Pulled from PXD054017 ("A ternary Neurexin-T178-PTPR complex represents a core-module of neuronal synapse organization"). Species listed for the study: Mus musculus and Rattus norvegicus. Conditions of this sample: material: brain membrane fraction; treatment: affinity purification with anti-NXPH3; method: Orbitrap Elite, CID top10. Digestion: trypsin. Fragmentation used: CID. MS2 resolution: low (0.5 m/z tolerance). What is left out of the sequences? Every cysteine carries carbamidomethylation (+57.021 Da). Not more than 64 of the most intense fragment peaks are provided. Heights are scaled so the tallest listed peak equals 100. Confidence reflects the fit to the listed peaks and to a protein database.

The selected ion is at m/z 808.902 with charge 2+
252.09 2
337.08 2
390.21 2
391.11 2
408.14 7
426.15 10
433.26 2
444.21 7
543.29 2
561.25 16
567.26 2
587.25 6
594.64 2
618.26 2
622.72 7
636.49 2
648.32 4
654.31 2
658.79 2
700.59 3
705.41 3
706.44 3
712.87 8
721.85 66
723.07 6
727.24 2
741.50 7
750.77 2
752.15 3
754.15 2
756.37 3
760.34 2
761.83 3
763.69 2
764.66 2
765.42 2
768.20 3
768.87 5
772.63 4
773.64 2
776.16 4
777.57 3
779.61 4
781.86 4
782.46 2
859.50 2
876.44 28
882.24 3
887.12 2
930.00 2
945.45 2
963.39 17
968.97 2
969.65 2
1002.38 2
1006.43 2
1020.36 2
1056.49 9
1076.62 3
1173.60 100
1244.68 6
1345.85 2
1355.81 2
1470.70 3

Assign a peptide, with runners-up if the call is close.
SSPTAPLSPMSPPGYK
Chance of being right: 99%
Close rivals: none

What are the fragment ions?
426.15 [b5-H2O], 444.21 [b5], 543.29 [y5-H2O], 561.25 [y5], 587.25 [y11^2+], 648.32 [y6], 654.31 [b7], 712.87 [y14-H2O^2+], 721.85 [y14^2+], 741.50 [b8], 756.37 [y15-H2O^2+], 876.44 [y8], 945.45 [y9-H2O], 963.39 [y9], 1056.49 [b11], 1076.62 [y10], 1173.60 [y11], 1244.68 [y12], 1470.70 [b15]

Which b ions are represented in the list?
b5, b7, b8, b11 and b15.

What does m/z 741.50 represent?
The peak at m/z 741.50 is assigned to b8, which represents the first 8 residues (SSPTAPLS), charge 1+.

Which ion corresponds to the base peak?
m/z 1173.60 is assigned as y11, that is, the last 11 residues (PLSPMSPPGYK), charge 1+.

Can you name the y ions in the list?
y5, y6, y8, y9, y10, y11, y12 and y14.